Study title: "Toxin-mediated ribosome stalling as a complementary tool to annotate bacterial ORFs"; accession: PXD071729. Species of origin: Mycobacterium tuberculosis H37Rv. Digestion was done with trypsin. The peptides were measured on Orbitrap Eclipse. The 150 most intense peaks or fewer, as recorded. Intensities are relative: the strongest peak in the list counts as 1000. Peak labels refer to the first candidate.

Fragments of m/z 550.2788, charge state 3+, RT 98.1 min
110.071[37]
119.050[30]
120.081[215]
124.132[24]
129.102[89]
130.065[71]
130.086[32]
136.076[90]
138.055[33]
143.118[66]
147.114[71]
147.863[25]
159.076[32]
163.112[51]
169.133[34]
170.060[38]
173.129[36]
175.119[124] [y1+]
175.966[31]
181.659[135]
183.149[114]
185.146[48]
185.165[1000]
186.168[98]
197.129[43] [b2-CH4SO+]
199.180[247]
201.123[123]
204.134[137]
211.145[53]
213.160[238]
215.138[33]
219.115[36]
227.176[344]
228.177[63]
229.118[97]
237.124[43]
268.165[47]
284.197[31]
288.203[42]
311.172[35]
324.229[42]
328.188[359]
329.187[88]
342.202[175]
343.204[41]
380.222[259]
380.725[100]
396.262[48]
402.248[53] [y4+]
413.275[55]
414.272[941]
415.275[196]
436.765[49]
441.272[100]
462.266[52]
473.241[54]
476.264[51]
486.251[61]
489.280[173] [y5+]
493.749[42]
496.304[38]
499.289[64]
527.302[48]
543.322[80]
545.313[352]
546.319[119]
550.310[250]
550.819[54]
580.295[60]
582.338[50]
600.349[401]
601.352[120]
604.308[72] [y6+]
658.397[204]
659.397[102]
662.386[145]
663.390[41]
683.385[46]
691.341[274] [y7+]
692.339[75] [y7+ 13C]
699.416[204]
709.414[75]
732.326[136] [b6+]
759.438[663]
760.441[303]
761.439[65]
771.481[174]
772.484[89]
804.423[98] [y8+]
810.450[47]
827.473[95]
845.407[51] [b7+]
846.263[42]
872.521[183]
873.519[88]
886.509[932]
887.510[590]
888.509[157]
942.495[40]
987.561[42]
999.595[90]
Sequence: LM(+15.99)DVQELLSDSGIGR [0.90]
Molecular formula: C68H117N19O26S; Calculated mass: 1647.8138 Da; Mass error: +0.5 ppm; Intensity explained: 8%; Backbone bonds with an ion: 7 of 14; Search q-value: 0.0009; Neutral mass: 1647.815 Da
Probably co-isolated: VIDLIMPIGK, charge 2, m/z 549.83; its peaks: y1+ 147.114, y2+ 204.134, b2+ 213.160, b3+ 328.188, y4+ 414.272, b4+ 441.272, y5+ 545.313, y6+ 658.397, y7+ 771.481, y8+ 886.509, y9+ 999.595